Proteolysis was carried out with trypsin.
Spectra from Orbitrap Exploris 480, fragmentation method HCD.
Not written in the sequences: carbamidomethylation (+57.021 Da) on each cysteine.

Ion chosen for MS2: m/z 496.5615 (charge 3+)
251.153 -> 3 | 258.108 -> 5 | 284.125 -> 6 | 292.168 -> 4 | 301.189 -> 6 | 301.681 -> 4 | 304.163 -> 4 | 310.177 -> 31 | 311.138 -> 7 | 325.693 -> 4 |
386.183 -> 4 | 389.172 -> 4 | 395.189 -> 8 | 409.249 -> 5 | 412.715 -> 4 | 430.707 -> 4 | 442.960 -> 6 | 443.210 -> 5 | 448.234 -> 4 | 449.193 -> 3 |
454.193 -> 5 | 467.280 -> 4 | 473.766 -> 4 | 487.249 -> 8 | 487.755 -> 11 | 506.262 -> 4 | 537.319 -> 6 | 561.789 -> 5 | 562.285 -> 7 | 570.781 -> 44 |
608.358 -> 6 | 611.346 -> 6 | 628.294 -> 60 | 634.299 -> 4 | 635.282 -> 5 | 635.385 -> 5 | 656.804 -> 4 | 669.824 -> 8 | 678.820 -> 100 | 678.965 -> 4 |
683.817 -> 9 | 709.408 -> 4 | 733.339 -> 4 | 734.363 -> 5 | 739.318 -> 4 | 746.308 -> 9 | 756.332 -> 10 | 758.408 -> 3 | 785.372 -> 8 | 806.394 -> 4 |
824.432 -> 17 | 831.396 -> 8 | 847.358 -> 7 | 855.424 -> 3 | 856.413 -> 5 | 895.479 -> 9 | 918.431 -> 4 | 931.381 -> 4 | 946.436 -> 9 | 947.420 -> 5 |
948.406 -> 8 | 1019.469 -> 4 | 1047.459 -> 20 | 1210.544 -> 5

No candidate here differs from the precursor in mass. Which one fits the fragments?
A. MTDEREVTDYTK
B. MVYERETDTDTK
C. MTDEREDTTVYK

(C)

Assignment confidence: firm, 99%
Annotated peaks:
* 310.177 = y2 +YK
* 409.249 = y3 +V
* 611.346 = y5 +TT
* 855.424 = y7 +ED
* 506.262 = y8++ +R
* 570.781 = y9++ +E
* 628.294 = y10++ +D
* 678.820 = y11++ +T
* 292.168 = y2-H2O
* 669.824 = y11-H2O++